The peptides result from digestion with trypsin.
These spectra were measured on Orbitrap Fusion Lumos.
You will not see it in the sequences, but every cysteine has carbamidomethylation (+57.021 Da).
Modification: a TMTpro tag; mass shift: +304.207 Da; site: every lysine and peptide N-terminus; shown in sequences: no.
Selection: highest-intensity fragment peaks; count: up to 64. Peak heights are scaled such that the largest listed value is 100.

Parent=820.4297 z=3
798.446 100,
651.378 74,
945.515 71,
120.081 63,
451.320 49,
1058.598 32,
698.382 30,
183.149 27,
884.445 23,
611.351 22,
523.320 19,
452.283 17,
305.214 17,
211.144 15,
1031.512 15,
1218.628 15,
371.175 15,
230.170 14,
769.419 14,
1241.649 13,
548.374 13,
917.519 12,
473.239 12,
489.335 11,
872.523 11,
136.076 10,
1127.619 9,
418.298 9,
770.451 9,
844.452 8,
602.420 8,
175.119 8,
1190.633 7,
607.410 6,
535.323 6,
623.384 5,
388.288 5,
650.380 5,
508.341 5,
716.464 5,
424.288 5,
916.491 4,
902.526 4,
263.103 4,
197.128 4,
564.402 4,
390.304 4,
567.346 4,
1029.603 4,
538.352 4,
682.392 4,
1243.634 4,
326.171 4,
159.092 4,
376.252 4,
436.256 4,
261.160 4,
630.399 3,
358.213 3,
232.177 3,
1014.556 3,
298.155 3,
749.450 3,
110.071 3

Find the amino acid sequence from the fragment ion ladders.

In neutral form, the 3+ precursor at m/z 820.4297 has a mass of 2458.267 Da.

y ions, from the C-terminus, starting at water plus a proton (19.018):
y1 451.320: +432.302 = K(+304.21)
y2 611.351: +160.031 = C(+57.02)
y3 698.382: +87.031 = S
y4 769.419: +71.037 = A
y5 884.445: +115.026 = D
y6 1031.512: +147.067 = F
y8 1241.649: +210.137 = a gap that may be L/I + P (this step gives no order)
Difference between MH+ and the last y ion: 1217.63 = a stretch of undetermined residues

b ions: N-terminus first, starting mass one proton (1.007):
b1 452.283: +451.276 = F with the terminal +304.21
b2 523.320: +71.037 = A
b3 651.378: +128.058 = Q
b4 798.446: +147.068 = F
b5 945.515: +147.069 = F
b6 1058.598: +113.083 = L/I
b7 1218.628: +160.030 = C(+57.02)

So far the sequence reads FAQFFLC(210.137 Da)FDASCK, with masses in place of the unread parts. Each L may be isoleucine.

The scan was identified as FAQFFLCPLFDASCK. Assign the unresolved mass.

210.137 Da is PL, whose residues add up to 210.137.
Peptide mass: 2458.267 Da (calculated).

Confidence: 99%
Fragment annotation:
b4	798.446
b3	651.378
b5	945.515
F immonium	120.081
y1	451.320
b6	1058.598
y3	698.382
internal PL-CO	183.149
y5	884.445
y2	611.351
b2	523.320
b1	452.283
tag ion	305.214
internal PL	211.144
y6	1031.512
b7	1218.628
internal LCP	371.175
y4	769.419
y8	1241.649
a5	917.519
internal PLFD	473.239
a4	770.451
a7	1190.633
a3	623.384
a1	424.288
internal FD	263.103
internal FL	261.160
internal PLF	358.213
Likely interfering peptide: ALINADELANDVAGAEALLDR, charge 3, m/z 820.11; its peaks: y1 175.119, b2 489.335, b3 602.420, b4 716.464, y8 844.452, b6 902.526, y10 1014.556, y12 1243.634